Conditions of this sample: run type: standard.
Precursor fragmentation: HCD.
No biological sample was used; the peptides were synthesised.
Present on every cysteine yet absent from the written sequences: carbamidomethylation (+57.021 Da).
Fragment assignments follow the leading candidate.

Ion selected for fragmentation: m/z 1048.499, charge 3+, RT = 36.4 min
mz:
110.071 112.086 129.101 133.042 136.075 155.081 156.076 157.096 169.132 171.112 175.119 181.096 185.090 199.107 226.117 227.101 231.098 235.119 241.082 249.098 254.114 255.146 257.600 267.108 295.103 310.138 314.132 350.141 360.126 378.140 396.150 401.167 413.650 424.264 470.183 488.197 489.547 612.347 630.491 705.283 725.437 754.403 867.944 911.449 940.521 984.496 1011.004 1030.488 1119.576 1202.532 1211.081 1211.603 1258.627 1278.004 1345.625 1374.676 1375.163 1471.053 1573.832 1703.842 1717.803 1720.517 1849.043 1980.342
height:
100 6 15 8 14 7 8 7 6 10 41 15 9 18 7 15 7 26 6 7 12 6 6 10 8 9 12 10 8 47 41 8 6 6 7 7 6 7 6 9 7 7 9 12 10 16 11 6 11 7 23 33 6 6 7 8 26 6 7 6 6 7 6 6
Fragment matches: 175.119 (y1); 754.403 (y12^2); 1011.004 (y17^2); 1211.081 (y21^2); 1374.676 (y24^2); 396.150 (b3); 612.347 (y5-NH3); 725.437 (y6-NH3); 940.521 (y8-NH3); 241.082 (b2-H2O); 378.140 (b3-H2O); 705.283 (b6-H2O); 231.098 (a2); 157.096 (int(PS-CO)); 171.112 (int(PT-CO)); 181.096 (int(PT-H2O)); 185.090 (int(PS)); 199.107 (int(PT)); 227.101 (int(EP)); 235.119 (int(HP)); 249.098 (int(EH-H2O)); 267.108 (int(EH)); 314.132 (int(EPS)); 401.167 (int(EPSS)); 488.197 (int(PSSES)); 110.071 (imm. H); 112.086 (imm. R-NH3); 133.042 (imm. C(cam)); 136.075 (imm. Y)
Interpretation: EEHPTEPSSESLSPEYCNISQLQGRIR - 60%; else none of these - 40%
Observed mass: 3142.475 Da